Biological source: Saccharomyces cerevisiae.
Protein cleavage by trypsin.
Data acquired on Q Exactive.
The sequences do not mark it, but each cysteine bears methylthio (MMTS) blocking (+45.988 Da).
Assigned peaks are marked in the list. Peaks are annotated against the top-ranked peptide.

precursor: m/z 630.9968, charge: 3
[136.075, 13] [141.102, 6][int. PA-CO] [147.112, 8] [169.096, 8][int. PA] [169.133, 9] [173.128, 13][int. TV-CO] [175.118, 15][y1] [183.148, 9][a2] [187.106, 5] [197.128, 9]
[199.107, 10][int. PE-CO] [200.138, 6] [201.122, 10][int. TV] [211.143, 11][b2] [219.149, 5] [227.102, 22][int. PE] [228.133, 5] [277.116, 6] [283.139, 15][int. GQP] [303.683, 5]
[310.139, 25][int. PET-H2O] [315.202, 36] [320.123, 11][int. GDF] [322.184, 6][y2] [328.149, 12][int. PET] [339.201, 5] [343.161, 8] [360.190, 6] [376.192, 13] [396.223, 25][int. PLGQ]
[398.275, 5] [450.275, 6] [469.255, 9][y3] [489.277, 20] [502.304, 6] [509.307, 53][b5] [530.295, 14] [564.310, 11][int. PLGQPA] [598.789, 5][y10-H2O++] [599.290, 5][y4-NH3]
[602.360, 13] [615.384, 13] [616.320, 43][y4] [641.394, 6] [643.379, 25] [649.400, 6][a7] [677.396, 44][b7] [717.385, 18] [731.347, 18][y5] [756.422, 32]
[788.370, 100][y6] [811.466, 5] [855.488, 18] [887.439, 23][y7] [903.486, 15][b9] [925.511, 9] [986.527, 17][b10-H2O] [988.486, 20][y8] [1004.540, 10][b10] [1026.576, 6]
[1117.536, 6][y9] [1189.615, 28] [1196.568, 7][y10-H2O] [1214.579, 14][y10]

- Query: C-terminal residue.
  Residue: arginine (R).

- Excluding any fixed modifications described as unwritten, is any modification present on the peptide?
  None to report.

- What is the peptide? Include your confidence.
  IPLGQPAPETVGDFFFR
Est. probability: 98%

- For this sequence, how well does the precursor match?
  The calculated m/z is 630.9965, so the error is +0.5 ppm.

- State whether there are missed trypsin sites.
  Missed cleavages: none.